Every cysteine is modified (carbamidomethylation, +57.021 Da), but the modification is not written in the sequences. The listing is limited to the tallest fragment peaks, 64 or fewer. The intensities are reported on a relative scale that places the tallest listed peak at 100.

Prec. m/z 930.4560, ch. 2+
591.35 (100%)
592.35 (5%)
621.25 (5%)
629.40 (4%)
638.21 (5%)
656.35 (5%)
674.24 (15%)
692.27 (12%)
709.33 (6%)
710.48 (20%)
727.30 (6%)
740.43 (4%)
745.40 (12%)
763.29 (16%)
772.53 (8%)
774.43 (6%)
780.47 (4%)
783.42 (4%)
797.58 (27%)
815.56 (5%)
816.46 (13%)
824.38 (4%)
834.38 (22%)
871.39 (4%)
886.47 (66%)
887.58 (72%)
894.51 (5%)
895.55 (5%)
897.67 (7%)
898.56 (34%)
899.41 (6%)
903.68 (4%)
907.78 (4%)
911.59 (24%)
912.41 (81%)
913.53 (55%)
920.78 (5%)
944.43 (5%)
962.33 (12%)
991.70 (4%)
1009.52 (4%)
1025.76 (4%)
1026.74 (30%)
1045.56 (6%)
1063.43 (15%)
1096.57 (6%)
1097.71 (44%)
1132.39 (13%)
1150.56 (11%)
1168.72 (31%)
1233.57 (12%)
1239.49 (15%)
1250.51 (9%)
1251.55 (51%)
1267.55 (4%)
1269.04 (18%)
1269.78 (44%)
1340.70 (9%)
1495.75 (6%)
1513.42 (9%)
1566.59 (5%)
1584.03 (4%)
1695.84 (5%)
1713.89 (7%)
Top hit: SDTDTTAAAQTSLPFAEK[Label:13C(6)]
Conf.: 98%
Formula: C72[13C]6H124N20O32
Precursor error: +4.4 ppm
Intensity explained: 36%
Source protein: Epsin-5 (ENT5, Q03769)
Observed mass: 1858.897 Da
Fragment assignments:
  621.25 b6
  674.24 b7-H2O
  692.27 b7
  710.48 y6
  745.40 b8-H2O
  763.29 b8
  780.47 y7-NH3
  797.58 y7
  816.46 b9-H2O
  834.38 b9
  898.56 y8
  899.41 y8 isotope
  944.43 b10-H2O
  962.33 b10
  1009.52 y9-NH3
  1026.74 y9
  1045.56 b11-H2O
  1063.43 b11
  1097.71 y10
  1132.39 b12-H2O
  1150.56 b12
  1168.72 y11
  1239.49 y12
  1340.70 y13

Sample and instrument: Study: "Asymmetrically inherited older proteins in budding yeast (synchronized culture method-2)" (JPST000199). This sample is of Saccharomyces cerevisiae origin. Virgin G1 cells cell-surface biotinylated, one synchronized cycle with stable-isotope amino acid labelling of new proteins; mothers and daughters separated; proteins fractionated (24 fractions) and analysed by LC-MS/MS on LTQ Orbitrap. Recorded for this sample: run type: fraction series; material: mother cells; time: one synchronized cell cycle from virgin G1 cells; fraction: 1. Enzymatic digestion was performed using trypsin. Acquired on LTQ Orbitrap. Fragment m/z values are accurate only to about 0.5.